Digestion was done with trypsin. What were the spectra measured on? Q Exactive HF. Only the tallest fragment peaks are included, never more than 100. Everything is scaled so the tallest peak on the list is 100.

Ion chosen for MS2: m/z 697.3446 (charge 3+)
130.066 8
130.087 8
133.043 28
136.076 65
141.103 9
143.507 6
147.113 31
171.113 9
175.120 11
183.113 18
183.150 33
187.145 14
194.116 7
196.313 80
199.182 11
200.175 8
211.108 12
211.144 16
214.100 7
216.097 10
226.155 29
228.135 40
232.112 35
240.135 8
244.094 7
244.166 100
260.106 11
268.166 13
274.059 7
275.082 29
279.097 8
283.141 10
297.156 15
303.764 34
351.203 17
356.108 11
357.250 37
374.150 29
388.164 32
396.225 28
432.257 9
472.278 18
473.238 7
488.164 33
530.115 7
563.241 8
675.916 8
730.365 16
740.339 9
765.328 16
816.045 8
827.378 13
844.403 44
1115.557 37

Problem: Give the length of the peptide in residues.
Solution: Length: 18 residues.

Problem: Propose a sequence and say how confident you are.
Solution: INC[+57.0215]VYDPLGTINEEDLPK [almost certain]

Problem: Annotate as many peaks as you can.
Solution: 130.087 -> y1-NH3, 133.043 -> imm C(cam), 136.076 -> imm Y, 147.113 -> y1, 171.113 -> LG internal, 183.150 -> PL-CO internal, 211.108 -> b2-NH3, 211.144 -> PL internal, 216.097 -> NE-CO internal, 226.155 -> y2-H2O, 228.135 -> b2, 232.112 -> C[+57.0215]V-CO internal, 244.094 -> NE internal, 244.166 -> y2, 260.106 -> C[+57.0215]V internal, 268.166 -> PLG internal, 275.082 -> NC[+57.0215] internal, 279.097 -> YD internal, 357.250 -> y3, 374.150 -> NC[+57.0215]V internal, 388.164 -> b3, 472.278 -> y4, 488.164 -> NEED internal, 730.365 -> y6, 765.328 -> b6, 827.378 -> y7-NH3, 844.403 -> y7, 1115.557 -> y10

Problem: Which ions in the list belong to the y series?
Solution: y1, y2, y3, y4, y6, y7 and y10.

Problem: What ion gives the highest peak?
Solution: The ion y2 accounts for m/z 244.166: the last 2 residues (PK), charge 1+.

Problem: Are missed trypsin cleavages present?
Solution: Missed cleavages: none.